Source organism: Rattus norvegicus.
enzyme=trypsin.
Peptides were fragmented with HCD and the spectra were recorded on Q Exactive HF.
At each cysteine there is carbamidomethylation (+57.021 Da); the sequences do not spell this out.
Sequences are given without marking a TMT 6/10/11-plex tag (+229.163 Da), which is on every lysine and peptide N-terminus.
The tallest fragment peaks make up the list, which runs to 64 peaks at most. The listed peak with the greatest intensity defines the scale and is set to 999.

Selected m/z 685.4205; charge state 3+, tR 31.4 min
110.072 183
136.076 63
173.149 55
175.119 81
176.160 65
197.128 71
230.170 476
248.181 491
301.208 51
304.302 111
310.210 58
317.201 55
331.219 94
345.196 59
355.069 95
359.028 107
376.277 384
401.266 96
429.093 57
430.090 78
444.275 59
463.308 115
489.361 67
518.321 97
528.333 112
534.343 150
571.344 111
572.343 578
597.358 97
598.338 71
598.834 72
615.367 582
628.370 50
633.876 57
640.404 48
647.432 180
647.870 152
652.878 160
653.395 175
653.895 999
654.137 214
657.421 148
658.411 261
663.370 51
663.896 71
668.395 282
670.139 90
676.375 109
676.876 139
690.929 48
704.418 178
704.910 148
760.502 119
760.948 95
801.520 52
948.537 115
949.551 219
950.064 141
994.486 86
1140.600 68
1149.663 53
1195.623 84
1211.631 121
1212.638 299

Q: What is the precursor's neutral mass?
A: 2053.240 Da, where the mass equals 3 times (m/z − 1.00728).

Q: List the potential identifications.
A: {"DVKPHCVLLASK": 0.99}

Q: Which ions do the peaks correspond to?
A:
110.072	imm(H)
230.170	whole tag
317.201	a1
345.196	b1
376.277	y1
401.266	b3²⁺
463.308	y2
518.321	b5²⁺
534.343	y3
598.338	b6²⁺
598.834	b6²⁺ isotope
647.432	y4
647.870	b7²⁺
704.418	b8²⁺
760.502	y5
760.948	b9²⁺
801.520	b3

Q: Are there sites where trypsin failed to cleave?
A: No.

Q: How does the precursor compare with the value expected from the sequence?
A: Computed m/z 685.4182, giving +3.4 ppm error.